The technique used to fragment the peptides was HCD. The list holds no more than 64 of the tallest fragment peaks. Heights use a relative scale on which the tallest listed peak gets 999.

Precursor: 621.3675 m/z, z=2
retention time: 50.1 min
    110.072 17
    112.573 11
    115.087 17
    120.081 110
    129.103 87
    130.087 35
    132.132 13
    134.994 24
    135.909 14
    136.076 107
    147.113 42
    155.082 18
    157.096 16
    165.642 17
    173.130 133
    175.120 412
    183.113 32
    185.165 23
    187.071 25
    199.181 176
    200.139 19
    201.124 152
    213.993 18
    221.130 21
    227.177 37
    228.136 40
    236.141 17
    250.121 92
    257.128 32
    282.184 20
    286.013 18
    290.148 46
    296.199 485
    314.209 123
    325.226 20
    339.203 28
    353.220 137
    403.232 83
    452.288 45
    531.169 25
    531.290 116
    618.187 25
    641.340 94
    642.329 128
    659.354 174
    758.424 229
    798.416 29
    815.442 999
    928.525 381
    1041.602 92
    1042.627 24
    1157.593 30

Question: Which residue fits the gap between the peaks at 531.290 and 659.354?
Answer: The gap amounts to 128.064; the matching residue is glutamine (Q) at residue mass 128.059.

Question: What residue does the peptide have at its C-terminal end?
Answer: Arginine, i.e. R.

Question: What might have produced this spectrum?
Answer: LSIIGVQQIDR
Posterior probability: 0.99

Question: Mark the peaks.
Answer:
175.120  y1+
290.148  y2+
403.232  y3+
531.290  y4+
659.354  y5+
758.424  y6+
815.442  y7+
928.525  y8+
1041.602  y9+
201.124  b2+
314.209  b3+
641.340  y5-H2O+
642.329  y5-NH3+
798.416  y7-NH3+
183.113  b2-H2O+
296.199  b3-H2O+
173.130  a2+
129.103  int(GV-CO)
157.096  int(GV)
199.181  int(II-CO)
200.139  int(VQ-CO)
227.177  int(II)
228.136  int(VQ)
257.128  int(QQ)

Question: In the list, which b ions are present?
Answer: b2 and b3.

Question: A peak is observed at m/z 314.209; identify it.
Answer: The m/z 314.209 peak is b3+, meaning the first 3 residues (LSI), charge 1+.

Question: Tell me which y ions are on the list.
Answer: y1, y2, y3, y4, y5, y6, y7, y8 and y9.

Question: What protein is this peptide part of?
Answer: Threonylcarbamoyladenosine tRNA methylthiotransferase (CDKAL1, Q5VV42), residues 152 to 162.